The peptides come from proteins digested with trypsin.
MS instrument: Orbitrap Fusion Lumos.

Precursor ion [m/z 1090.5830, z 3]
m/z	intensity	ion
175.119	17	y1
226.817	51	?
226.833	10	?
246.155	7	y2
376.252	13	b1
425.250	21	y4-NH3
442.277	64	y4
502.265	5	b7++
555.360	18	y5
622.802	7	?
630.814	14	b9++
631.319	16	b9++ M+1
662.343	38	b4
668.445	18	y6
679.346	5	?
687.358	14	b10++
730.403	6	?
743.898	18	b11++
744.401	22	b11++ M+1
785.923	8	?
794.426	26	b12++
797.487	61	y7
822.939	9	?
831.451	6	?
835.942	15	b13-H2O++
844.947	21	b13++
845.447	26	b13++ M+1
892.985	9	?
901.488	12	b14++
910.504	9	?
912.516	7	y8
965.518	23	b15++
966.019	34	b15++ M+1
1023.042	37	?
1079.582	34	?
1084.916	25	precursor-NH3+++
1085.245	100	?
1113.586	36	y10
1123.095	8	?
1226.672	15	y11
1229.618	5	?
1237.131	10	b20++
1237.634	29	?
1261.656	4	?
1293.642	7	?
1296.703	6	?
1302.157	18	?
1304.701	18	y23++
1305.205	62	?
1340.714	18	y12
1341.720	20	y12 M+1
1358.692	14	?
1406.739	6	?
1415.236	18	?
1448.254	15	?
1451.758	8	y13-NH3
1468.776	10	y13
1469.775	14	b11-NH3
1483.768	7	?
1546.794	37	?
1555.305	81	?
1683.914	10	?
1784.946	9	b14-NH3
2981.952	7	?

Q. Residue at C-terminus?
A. Arginine, R.

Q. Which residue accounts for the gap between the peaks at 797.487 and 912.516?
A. The residue mass of aspartate (D) is 115.027, which matches the gap of 115.029.

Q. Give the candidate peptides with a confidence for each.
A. [TMTpro]-AGNDANRQELLTTLQNLSNDELLPVAR
Chance of being right: 99%
Other candidates: none